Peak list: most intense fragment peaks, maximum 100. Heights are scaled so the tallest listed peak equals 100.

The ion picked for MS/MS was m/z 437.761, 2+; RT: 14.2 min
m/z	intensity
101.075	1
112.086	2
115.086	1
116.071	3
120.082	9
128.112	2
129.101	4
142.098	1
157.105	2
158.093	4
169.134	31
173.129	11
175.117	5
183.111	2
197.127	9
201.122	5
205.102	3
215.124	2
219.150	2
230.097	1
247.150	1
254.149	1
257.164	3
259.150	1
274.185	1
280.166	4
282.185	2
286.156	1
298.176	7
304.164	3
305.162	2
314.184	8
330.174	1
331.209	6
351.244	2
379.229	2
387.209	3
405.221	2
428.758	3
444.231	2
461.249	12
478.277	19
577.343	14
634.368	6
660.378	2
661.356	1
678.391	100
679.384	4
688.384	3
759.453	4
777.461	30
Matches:
#1 PVTVFGVR - confident
Calculated mass: 873.5072 Da | Matched intensity: 84% | Measured neutral mass: 873.507 Da
Fragment matches: 112.086 = imm. R-NH3; 120.082 = imm. F; 158.093 = y1-NH3; 169.134 = a2; 173.129 = int(VT-CO); 175.117 = y1; 183.111 = int(VT-H2O); 197.127 = b2; 201.122 = int(VT); 257.164 = y2-NH3; 274.185 = y2; 280.166 = b3-H2O; 298.176 = b3; 304.164 = int(VFG); 314.184 = y3-NH3; 331.209 = y3; 379.229 = b4-H2O; 428.758 = parent-H2O(2+); 461.249 = y4-NH3; 478.277 = y4; 577.343 = y5; 660.378 = y6-H2O; 661.356 = y6-NH3; 678.391 = y6; 759.453 = y7-H2O; 777.461 = y7

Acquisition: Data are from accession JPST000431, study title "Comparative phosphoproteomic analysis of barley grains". Recorded for this sample: organism: Hordeum vulgare; material: seed embryo; extract: phosphopeptide enrichment (HAMMOC). Cleavage enzyme: trypsin. Instrument = TripleTOF 5600.